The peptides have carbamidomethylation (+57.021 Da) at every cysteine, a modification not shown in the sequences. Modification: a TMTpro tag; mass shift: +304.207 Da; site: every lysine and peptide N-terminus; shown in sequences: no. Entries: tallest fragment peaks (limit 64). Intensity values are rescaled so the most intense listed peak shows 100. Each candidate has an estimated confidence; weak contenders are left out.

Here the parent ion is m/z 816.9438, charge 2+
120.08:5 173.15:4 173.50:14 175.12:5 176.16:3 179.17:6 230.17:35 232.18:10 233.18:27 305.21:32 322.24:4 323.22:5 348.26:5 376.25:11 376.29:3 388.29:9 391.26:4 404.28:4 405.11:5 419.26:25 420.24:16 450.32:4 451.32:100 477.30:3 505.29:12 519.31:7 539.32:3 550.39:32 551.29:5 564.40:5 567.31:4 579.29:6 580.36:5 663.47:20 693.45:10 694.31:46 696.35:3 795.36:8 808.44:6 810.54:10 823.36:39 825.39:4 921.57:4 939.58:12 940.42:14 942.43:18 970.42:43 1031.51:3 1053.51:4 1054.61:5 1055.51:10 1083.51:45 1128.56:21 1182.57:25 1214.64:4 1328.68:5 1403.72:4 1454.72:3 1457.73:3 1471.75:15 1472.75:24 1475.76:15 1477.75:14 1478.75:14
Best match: NCDEFLVK (highly likely)
PTMs: only the fixed ones
Formula: C60[13C]14H119N13[15N]4O21S
Mass error: -6.6 ppm
Explained intensity: 58%
Source protein: Cytoplasmic aconitate hydratase (Aco1, Q63270)
Residues: 49-56
Peak annotations:
120.08 5 imm. F
173.15 4 n/a
173.50 14 n/a
175.12 5 n/a
176.16 3 n/a
179.17 6 n/a
230.17 35 n/a
232.18 10 n/a
233.18 27 n/a
305.21 32 cleaved tag
322.24 4 n/a
323.22 5 n/a
348.26 5 n/a
376.25 11 n/a
376.29 3 n/a
388.29 9 n/a
391.26 4 a1
404.28 4 n/a
405.11 5 internal CDE
419.26 25 b1
420.24 16 n/a
450.32 4 n/a
451.32 100 y1
477.30 3 n/a
505.29 12 n/a
519.31 7 n/a
539.32 3 n/a
550.39 32 y2
551.29 5 a2
564.40 5 n/a
567.31 4 n/a
579.29 6 b2
580.36 5 n/a
663.47 20 y3
693.45 10 n/a
694.31 46 b3
696.35 3 n/a
795.36 8 a4
808.44 6 prec-NH3^2
810.54 10 y4
823.36 39 b4
825.39 4 n/a
921.57 4 y5-H2O
939.58 12 y5
940.42 14 n/a
942.43 18 a5
970.42 43 b5
1031.51 3 n/a
1053.51 4 n/a
1054.61 5 y6
1055.51 10 a6
1083.51 45 b6
1128.56 21 n/a
1182.57 25 b7
1214.64 4 y7
1328.68 5 n/a
1403.72 4 n/a
1454.72 3 n/a
1457.73 3 n/a
1471.75 15 n/a
1472.75 24 n/a
1475.76 15 n/a
1477.75 14 n/a
1478.75 14 n/a

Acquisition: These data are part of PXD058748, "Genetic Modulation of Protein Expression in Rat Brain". The sample is from Rattus norvegicus. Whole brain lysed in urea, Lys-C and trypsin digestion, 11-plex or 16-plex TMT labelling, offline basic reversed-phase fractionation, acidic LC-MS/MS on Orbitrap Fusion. enzyme=trypsin. MS/MS on Orbitrap Fusion, fragmentation by HCD.